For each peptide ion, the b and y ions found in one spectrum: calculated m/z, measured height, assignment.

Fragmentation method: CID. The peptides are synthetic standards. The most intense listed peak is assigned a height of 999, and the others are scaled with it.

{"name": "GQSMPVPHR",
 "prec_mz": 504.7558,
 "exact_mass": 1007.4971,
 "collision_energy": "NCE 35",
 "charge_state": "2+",
 "peaks": [[175.12, 61, "y1"], [186.09, 115, "b2"], [273.12, 96, "b3"], [303.18, 71, "y5²⁺"], [312.18, 22, "y2"], [368.70, 101, "y6²⁺"], [404.16, 135, "b4"], [409.23, 511, "y3"], [412.22, 165, "y7²⁺"], [476.25, 257, "y8²⁺"], [501.21, 3, "b5"], [508.30, 1, "y4"], [600.28, 153, "b6"], [605.35, 999, "y5"], [697.33, 8, "b7"], [736.39, 122, "y6"], [823.42, 257, "y7"], [834.39, 74, "b8"]]}

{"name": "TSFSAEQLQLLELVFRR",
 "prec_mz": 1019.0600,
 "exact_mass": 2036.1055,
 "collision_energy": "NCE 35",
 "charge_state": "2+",
 "peaks": [[331.22, 15, "y2"], [336.16, 15, "b3"], [423.19, 29, "b4"], [478.29, 48, "y3"], [494.22, 36, "b5"], [523.33, 24, "y8²⁺"], [577.36, 59, "y4"], [587.36, 88, "y9²⁺"], [623.27, 58, "b6"], [643.90, 132, "y10²⁺"], [690.44, 546, "y5"], [707.93, 999, "y11²⁺"], [751.33, 65, "b7"], [772.45, 112, "y12²⁺"], [807.97, 199, "y13²⁺"], [819.48, 126, "y6"], [851.49, 227, "y14²⁺"], [864.41, 114, "b8"], [925.02, 379, "y15²⁺"], [932.57, 134, "y7"], [968.54, 233, "y16²⁺"], [992.47, 184, "b9"], [1045.65, 103, "y8"], [1105.55, 125, "b10"], [1173.71, 125, "y9"], [1218.64, 64, "b11"], [1286.79, 105, "y10"], [1347.68, 68, "b12"], [1414.85, 48, "y11"], [1460.76, 31, "b13"], [1543.90, 32, "y12"], [1559.83, 19, "b14"], [1614.93, 14, "y13"], [1701.96, 11, "y14"], [1706.90, 2, "b15"], [1849.03, 5, "y15"], [1863.00, 375, "b16"]]}

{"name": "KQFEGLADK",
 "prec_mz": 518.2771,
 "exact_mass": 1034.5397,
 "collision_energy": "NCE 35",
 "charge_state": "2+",
 "peaks": [[147.11, 30, "y1"], [252.14, 9, "y5²⁺"], [257.16, 78, "b2"], [262.14, 172, "y2"], [267.14, 1, "b4²⁺"], [333.18, 219, "y3"], [352.19, 12, "b6²⁺"], [390.20, 32, "y7²⁺"], [404.23, 91, "b3"], [445.22, 353, "b8²⁺"], [446.26, 75, "y4"], [454.23, 94, "y8²⁺"], [503.28, 429, "y5"], [533.27, 73, "b4"], [590.29, 36, "b5"], [632.33, 181, "y6"], [703.38, 162, "b6"], [774.41, 198, "b7"], [779.39, 961, "y7"], [889.44, 613, "b8"], [907.45, 999, "y8"]]}

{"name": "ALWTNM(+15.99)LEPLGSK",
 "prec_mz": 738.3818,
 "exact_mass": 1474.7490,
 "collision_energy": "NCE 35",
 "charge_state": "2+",
 "peaks": [[234.14, 20, "y2"], [291.17, 84, "y3"], [371.21, 65, "b3"], [372.22, 28, "y7²⁺"], [404.25, 22, "y4"], [445.74, 39, "y8²⁺"], [472.26, 107, "b4"], [501.30, 999, "y5"], [502.76, 169, "y9²⁺"], [553.28, 50, "y10²⁺"], [586.30, 59, "b5"], [630.35, 436, "y6"], [646.32, 957, "y11²⁺"], [733.33, 4, "b6"], [743.43, 95, "y7"], [846.42, 252, "b7"], [890.47, 145, "y8"], [975.46, 558, "b8"], [1004.51, 170, "y9"], [1072.51, 49, "b9"], [1105.56, 198, "y10"], [1185.60, 143, "b10"], [1242.62, 51, "b11"], [1291.64, 59, "y11"], [1329.65, 86, "b12"]]}

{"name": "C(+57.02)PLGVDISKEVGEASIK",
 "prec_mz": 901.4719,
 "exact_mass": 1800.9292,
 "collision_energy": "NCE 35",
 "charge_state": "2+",
 "peaks": [[258.09, 37, "b2"], [260.20, 21, "y2"], [347.23, 124, "y3"], [371.17, 267, "b3"], [418.27, 230, "y4"], [428.20, 83, "b4"], [524.29, 19, "y10²⁺"], [527.26, 229, "b5"], [547.31, 41, "y5"], [580.83, 73, "y11²⁺"], [604.33, 350, "y6"], [638.34, 30, "y12²⁺"], [642.29, 226, "b6"], [687.88, 26, "y13²⁺"], [692.84, 11, "b13²⁺"], [703.40, 309, "y7"], [716.39, 293, "y14²⁺"], [728.36, 126, "b14²⁺"], [755.38, 292, "b7"], [771.88, 143, "b15²⁺"], [772.93, 999, "y15²⁺"], [821.46, 215, "y16²⁺"], [828.42, 85, "b16²⁺"], [832.44, 300, "y8"], [842.41, 179, "b8"], [960.54, 230, "y9"], [970.50, 145, "b9"], [1047.57, 667, "y10"], [1099.55, 123, "b10"], [1160.65, 527, "y11"], [1198.61, 308, "b11"], [1255.64, 42, "b12"], [1275.68, 803, "y12"], [1374.75, 158, "y13"], [1384.68, 157, "b13"], [1431.77, 463, "y14"], [1455.71, 108, "b14"], [1542.75, 70, "b15"], [1544.85, 75, "y15"], [1641.91, 6, "y16"], [1655.83, 63, "b16"]]}

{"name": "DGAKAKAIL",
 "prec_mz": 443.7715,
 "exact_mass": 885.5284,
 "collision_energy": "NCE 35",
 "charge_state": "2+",
 "peaks": [[132.10, 34, "y1"], [173.06, 82, "b2"], [222.12, 1, "b5²⁺"], [222.66, 1, "y4²⁺"], [244.09, 42, "b3"], [245.19, 104, "y2"], [258.18, 5, "y5²⁺"], [286.16, 16, "b6²⁺"], [316.22, 17, "y3"], [321.68, 74, "b7²⁺"], [322.23, 74, "y6²⁺"], [357.75, 56, "y7²⁺"], [372.19, 73, "b4"], [378.22, 999, "b8²⁺"], [386.26, 666, "y8²⁺"], [515.36, 195, "y5"], [571.32, 256, "b6"], [642.36, 196, "b7"], [643.45, 145, "y6"], [714.49, 18, "y7"], [755.44, 173, "b8"], [771.51, 5, "y8"]]}

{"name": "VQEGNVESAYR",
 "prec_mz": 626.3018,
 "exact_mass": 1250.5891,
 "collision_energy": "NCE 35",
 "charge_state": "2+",
 "peaks": [[175.12, 2, "y1"], [228.13, 272, "b2"], [313.15, 7, "y5²⁺"], [338.18, 361, "y2"], [357.18, 138, "b3"], [409.22, 64, "y3"], [414.20, 26, "b4"], [448.22, 22, "y8²⁺"], [496.25, 417, "y4"], [512.74, 63, "y9²⁺"], [528.24, 46, "b5"], [576.77, 229, "y10²⁺"], [724.36, 147, "y6"], [756.35, 77, "b7"], [838.41, 94, "y7"], [843.38, 30, "b8"], [895.43, 411, "y8"], [914.42, 79, "b9"], [1024.47, 999, "y9"], [1077.48, 73, "b10"]]}

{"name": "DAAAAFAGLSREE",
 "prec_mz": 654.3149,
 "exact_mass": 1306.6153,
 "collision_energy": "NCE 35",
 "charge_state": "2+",
 "peaks": [[187.07, 8, "b2"], [258.11, 83, "b3"], [277.10, 203, "y2"], [329.15, 89, "b4"], [381.19, 9, "y7²⁺"], [400.18, 155, "b5"], [433.20, 754, "y3"], [490.25, 26, "y9²⁺"], [516.27, 132, "b11²⁺"], [520.24, 494, "y4"], [525.76, 72, "y10²⁺"], [547.25, 200, "b6"], [561.28, 49, "y11²⁺"], [580.79, 940, "b12²⁺"], [596.80, 44, "y12²⁺"], [618.29, 662, "b7"], [633.32, 275, "y5"], [675.31, 142, "b8"], [690.34, 657, "y6"], [761.38, 373, "y7"], [788.39, 460, "b9"], [875.43, 617, "b10"], [908.45, 324, "y8"], [979.48, 174, "y9"], [1031.53, 999, "b11"], [1050.52, 47, "y10"], [1121.56, 10, "y11"], [1160.57, 307, "b12"], [1192.60, 1, "y12"]]}

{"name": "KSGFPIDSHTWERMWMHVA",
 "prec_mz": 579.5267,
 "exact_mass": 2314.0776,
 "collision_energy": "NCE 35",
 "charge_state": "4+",
 "peaks": [[189.12, 109, "y2"], [216.13, 22, "b2"], [229.12, 18, "y4²⁺"], [259.14, 28, "b5²⁺"], [273.16, 8, "b3"], [322.15, 7, "y5²⁺"], [326.18, 145, "y3"], [357.51, 14, "b10³⁺"], [373.20, 30, "b7²⁺"], [416.71, 34, "b8²⁺"], [419.54, 24, "b11³⁺"], [420.22, 140, "b4"], [457.22, 48, "y4"], [465.73, 104, "y7²⁺"], [485.24, 203, "b9²⁺"], [495.23, 282, "y11³⁺"], [514.59, 104, "b13³⁺"], [517.28, 186, "b5"], [530.25, 100, "y8²⁺"], [535.77, 392, "b10²⁺"], [558.27, 746, "b14³⁺"], [600.28, 48, "y14³⁺"], [620.29, 178, "b15³⁺"], [623.29, 276, "y9²⁺"], [630.36, 78, "b6"], [632.63, 648, "y15³⁺"], [643.30, 58, "y5"], [673.81, 671, "y10²⁺"], [681.65, 316, "y16³⁺"], [693.33, 80, "b12²⁺"], [700.66, 882, "y17³⁺"], [729.67, 766, "y18³⁺"], [742.34, 317, "y11²⁺"], [742.68, 317, "b18³⁺"], [745.39, 999, "b7"], [771.38, 23, "b13²⁺"], [774.34, 52, "y6"], [785.86, 300, "y12²⁺"], [832.42, 85, "b8"], [836.90, 40, "b14²⁺"], [843.37, 604, "y13²⁺"], [899.91, 149, "y14²⁺"], [929.94, 60, "b15²⁺"], [930.44, 90, "y7"], [948.44, 923, "y15²⁺"], [969.48, 38, "b9"], [995.46, 755, "b16²⁺"], [1050.48, 12, "y17²⁺"], [1059.49, 12, "y8"], [1070.53, 4, "b10"], [1094.00, 3, "y18²⁺"], [1113.52, 1, "b18²⁺"], [1245.57, 18, "y9"], [1256.61, 1, "b11"], [1346.61, 5, "y10"], [1385.65, 1, "b12"], [1483.67, 1, "y11"], [1570.70, 7, "y12"], [1685.73, 1, "y13"]]}

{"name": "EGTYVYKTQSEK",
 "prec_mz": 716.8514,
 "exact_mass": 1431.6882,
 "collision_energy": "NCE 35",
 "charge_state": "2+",
 "peaks": [[276.16, 18, "y2"], [288.12, 29, "b3"], [360.70, 5, "y6²⁺"], [363.19, 74, "y3"], [421.21, 13, "b7²⁺"], [442.23, 21, "y7²⁺"], [451.18, 31, "b4"], [471.73, 2, "b8²⁺"], [491.25, 70, "y4"], [491.76, 70, "y8²⁺"], [550.25, 47, "b5"], [573.30, 187, "y9²⁺"], [579.28, 1, "b10²⁺"], [592.29, 314, "y5"], [623.82, 129, "y10²⁺"], [643.80, 36, "b11²⁺"], [652.33, 340, "y11²⁺"], [720.39, 101, "y6"], [841.41, 21, "b7"], [883.45, 999, "y7"], [942.46, 30, "b8"], [982.52, 335, "y8"], [1070.52, 36, "b9"], [1145.58, 79, "y9"], [1157.55, 20, "b10"], [1246.63, 6, "y10"], [1286.59, 57, "b11"], [1303.65, 3, "y11"]]}

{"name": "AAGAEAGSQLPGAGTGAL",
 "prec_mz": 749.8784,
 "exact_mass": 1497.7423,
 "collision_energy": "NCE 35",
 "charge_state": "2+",
 "peaks": [[260.16, 7, "y3"], [271.14, 6, "b4"], [361.21, 12, "y4"], [400.18, 46, "b5"], [418.23, 56, "y5"], [471.22, 35, "b6"], [489.27, 19, "y6"], [528.24, 27, "b7"], [546.29, 21, "y7"], [615.27, 31, "b8"], [643.34, 999, "y8"], [743.33, 10, "b9"], [756.43, 83, "y9"], [856.42, 860, "b10"], [884.48, 25, "y10"], [953.47, 25, "b11"], [971.52, 30, "y11"], [1010.49, 27, "b12"], [1028.54, 50, "y12"], [1081.53, 136, "b13"], [1099.57, 41, "y13"], [1138.55, 24, "b14"], [1228.62, 9, "y14"], [1239.60, 36, "b15"], [1296.62, 14, "b16"], [1299.65, 1, "y15"], [1356.68, 1, "y16"], [1367.66, 5, "b17"], [1427.71, 1, "y17"]]}

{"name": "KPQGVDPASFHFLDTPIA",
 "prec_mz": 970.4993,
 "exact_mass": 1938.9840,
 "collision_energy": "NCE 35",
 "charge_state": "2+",
 "peaks": [[300.19, 82, "y3"], [354.21, 25, "b3"], [401.24, 89, "y4"], [411.24, 11, "b4"], [510.30, 67, "b5"], [514.26, 14, "b10²⁺"], [516.27, 12, "y5"], [574.29, 20, "y10²⁺"], [582.79, 108, "b11²⁺"], [625.33, 760, "b6"], [629.35, 29, "y6"], [656.33, 200, "b12²⁺"], [658.34, 12, "y12²⁺"], [712.87, 125, "b13²⁺"], [722.38, 15, "b7"], [765.39, 16, "y14²⁺"], [770.38, 605, "b14²⁺"], [776.42, 65, "y7"], [793.42, 83, "b8"], [820.91, 858, "b15²⁺"], [857.93, 34, "y16²⁺"], [869.43, 184, "b16²⁺"], [880.45, 56, "b9"], [906.45, 114, "y17²⁺"], [913.48, 141, "y8"], [925.98, 999, "b17²⁺"], [1027.52, 141, "b10"], [1060.55, 32, "y9"], [1147.58, 69, "y10"], [1164.58, 164, "b11"], [1218.62, 8, "y11"], [1311.65, 122, "b12"], [1315.67, 656, "y12"], [1424.73, 76, "b13"], [1430.70, 63, "y13"], [1529.76, 7, "y14"], [1539.76, 135, "b14"], [1586.78, 82, "y15"], [1640.81, 162, "b15"], [1714.84, 12, "y16"], [1737.86, 1, "b16"], [1811.90, 2, "y17"]]}

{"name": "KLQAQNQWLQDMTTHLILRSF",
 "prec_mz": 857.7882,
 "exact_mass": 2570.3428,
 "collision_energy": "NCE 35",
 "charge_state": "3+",
 "peaks": [[242.19, 13, "b2"], [253.12, 23, "y2"], [318.20, 15, "y5²⁺"], [342.20, 9, "b6²⁺"], [370.24, 67, "b3"], [406.22, 20, "b7²⁺"], [409.22, 226, "y3"], [441.28, 94, "b4"], [443.27, 192, "y7²⁺"], [493.79, 101, "y8²⁺"], [499.26, 55, "b8²⁺"], [522.30, 502, "y4"], [544.32, 118, "y9²⁺"], [555.81, 57, "b9²⁺"], [569.34, 80, "b5"], [609.84, 403, "y10²⁺"], [619.84, 83, "b10²⁺"], [635.39, 880, "y5"], [667.35, 190, "y11²⁺"], [677.35, 124, "b11²⁺"], [683.38, 116, "b6"], [731.38, 203, "y12²⁺"], [742.87, 84, "b12²⁺"], [748.47, 850, "y6"], [787.92, 344, "y13²⁺"], [793.39, 212, "b13²⁺"], [811.44, 279, "b7"], [843.92, 59, "b14²⁺"], [880.96, 191, "y14²⁺"], [885.53, 636, "y7"], [912.45, 313, "b15²⁺"], [944.99, 198, "y15²⁺"], [968.99, 582, "b16²⁺"], [986.58, 427, "y8"], [997.52, 266, "b8"], [1002.01, 541, "y16²⁺"], [1025.53, 514, "b17²⁺"], [1066.04, 293, "y17²⁺"], [1082.07, 352, "b18²⁺"], [1087.63, 409, "y9"], [1101.56, 999, "y18²⁺"], [1110.61, 288, "b9"], [1160.12, 31, "b19²⁺"], [1165.59, 530, "y19²⁺"], [1218.67, 205, "y10"], [1222.13, 667, "y20²⁺"], [1238.66, 105, "b10"], [1333.69, 274, "y11"], [1353.69, 269, "b11"], [1461.75, 203, "y12"], [1484.73, 57, "b12"], [1574.84, 80, "y13"], [1585.78, 38, "b13"], [1686.83, 47, "b14"], [1760.92, 18, "y14"], [1888.97, 4, "y15"]]}